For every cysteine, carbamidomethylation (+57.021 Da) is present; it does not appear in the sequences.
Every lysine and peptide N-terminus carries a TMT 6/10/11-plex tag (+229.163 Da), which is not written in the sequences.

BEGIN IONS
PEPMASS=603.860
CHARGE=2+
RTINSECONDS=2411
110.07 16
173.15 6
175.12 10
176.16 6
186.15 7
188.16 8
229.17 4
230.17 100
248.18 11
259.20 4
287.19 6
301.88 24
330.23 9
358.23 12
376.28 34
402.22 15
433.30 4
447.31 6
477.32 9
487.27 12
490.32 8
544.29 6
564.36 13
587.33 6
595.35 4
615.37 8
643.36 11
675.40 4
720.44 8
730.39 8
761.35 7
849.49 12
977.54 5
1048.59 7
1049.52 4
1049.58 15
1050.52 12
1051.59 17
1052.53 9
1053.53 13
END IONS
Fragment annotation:
376.28 y1+ +K
477.32 y2+ +T
564.36 y3+ +S
720.44 y5+ +GV
849.49 y6+ +E
358.23 b1+ +Q
487.27 b2+ +E
544.29 b3+ +G
643.36 b4+ +V
730.39 b5+ +S
330.23 a1+
615.37 a4+
595.35 precursor-NH3++
230.17 cleaved tag
Proposed peptide: QEGVSTK, secure
Formula: C46[13C]8H93N11[15N]2O17
Calculated mass: 1205.7021 Da
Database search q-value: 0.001
Species: Mus musculus
Precursor neutral mass: 1205.705 Da
Residues whose order the peaks leave open: none

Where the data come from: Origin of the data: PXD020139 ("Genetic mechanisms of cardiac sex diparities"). The sample was obtained from Mus musculus. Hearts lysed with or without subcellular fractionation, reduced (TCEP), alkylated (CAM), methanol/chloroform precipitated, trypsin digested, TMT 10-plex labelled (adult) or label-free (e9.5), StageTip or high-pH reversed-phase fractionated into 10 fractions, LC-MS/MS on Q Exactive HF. Cleaved with trypsin. Fragmentation by HCD; spectra measured on Q Exactive HF.